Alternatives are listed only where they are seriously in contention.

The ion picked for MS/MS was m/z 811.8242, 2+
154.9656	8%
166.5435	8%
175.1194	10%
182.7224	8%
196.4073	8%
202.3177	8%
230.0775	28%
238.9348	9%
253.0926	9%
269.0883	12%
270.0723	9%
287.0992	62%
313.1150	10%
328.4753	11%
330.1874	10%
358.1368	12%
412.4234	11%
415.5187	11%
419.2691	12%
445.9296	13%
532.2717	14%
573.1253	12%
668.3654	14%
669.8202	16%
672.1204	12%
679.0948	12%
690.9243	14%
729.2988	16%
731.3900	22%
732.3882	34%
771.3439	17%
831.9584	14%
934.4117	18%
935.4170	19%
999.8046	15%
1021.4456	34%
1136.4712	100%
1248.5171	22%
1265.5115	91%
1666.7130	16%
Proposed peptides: {"DNGAEDSGDTEDELR": 0.99}
Modified residues: none; Molecular formula: C61H95N19O33; Monoisotopic mass: 1621.6340 Da; Error: -0.1 ppm; Share of listed intensity explained: 52%; Bonds covered: 8 of 14; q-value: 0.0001; Source protein: DNA repair protein XRCC1 (Xrcc1, Q60596); Protein's organism: Mus musculus; Order not fixed by the main ion series: D1-N2, G8-E11, D12-L14
Annotation:
154.9656	8% <?>
166.5435	8% <?>
175.1194	10% <y1>
182.7224	8% <?>
196.4073	8% <?>
202.3177	8% <?>
230.0775	28% <b2>
238.9348	9% <?>
253.0926	9% <?>
269.0883	12% <b3-H2O>
270.0723	9% <b3-NH3>
287.0992	62% <b3>
313.1150	10% <?>
328.4753	11% <?>
330.1874	10% <?>
358.1368	12% <b4>
412.4234	11% <?>
415.5187	11% <?>
419.2691	12% <?>
445.9296	13% <?>
532.2717	14% <y4>
573.1253	12% <?>
668.3654	14% <?>
669.8202	16% <?>
672.1204	12% <?>
679.0948	12% <?>
690.9243	14% <?>
729.2988	16% <?>
731.3900	22% <?>
732.3882	34% <?>
771.3439	17% <?>
831.9584	14% <?>
934.4117	18% <y8>
935.4170	19% <y8 isotope>
999.8046	15% <?>
1021.4456	34% <y9>
1136.4712	100% <y10>
1248.5171	22% <?>
1265.5115	91% <y11>
1666.7130	16% <?>

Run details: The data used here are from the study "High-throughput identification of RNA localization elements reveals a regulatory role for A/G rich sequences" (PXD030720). The analysed material came from Mus musculus. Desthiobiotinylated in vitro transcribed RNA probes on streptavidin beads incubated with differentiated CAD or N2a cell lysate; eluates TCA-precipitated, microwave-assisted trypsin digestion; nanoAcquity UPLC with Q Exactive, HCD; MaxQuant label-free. Recorded for this sample: material: RNA pull-down eluate from differentiated neuronal cell lysate; extract: desthiobiotinylated RNA affinity purification. Digestion enzyme: trypsin. Analysis was carried out on Q Exactive HF. Peaks come from MaxQuant's processed lists, in which most multiply charged fragments are given as 1+.